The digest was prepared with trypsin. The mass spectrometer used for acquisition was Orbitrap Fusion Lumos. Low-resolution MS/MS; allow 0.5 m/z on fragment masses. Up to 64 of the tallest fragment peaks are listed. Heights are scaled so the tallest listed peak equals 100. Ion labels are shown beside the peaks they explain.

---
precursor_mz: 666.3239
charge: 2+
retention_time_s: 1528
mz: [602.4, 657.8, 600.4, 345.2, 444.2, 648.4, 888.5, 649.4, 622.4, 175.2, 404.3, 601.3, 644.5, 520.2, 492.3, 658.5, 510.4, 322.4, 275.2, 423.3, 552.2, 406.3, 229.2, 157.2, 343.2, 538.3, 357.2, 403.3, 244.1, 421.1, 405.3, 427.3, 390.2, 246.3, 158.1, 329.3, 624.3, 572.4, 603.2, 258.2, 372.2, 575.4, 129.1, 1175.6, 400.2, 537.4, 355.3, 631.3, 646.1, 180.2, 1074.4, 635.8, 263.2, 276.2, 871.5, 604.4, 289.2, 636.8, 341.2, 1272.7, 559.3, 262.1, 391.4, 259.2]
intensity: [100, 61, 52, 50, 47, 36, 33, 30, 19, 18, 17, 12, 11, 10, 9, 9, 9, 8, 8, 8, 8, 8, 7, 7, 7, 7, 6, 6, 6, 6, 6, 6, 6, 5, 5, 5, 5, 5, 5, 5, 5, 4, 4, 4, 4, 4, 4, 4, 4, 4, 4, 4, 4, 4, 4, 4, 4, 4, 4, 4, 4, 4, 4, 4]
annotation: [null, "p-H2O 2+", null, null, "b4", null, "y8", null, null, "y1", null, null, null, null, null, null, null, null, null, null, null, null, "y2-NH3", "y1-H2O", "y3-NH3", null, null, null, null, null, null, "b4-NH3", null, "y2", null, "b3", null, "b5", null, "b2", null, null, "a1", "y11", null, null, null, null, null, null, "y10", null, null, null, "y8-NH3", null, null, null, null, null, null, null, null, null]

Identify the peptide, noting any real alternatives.
RTADQNNTANAR
Chance of being right: 0.99

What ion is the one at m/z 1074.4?
The m/z 1074.4 peak is y10, meaning the last 10 residues (ADQNNTANAR), charge 1+.

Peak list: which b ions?
b2, b3, b4 and b5.

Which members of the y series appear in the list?
y1, y2, y8, y10 and y11.

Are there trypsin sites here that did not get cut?
The enzyme failed to cut after R1, giving a count of 1.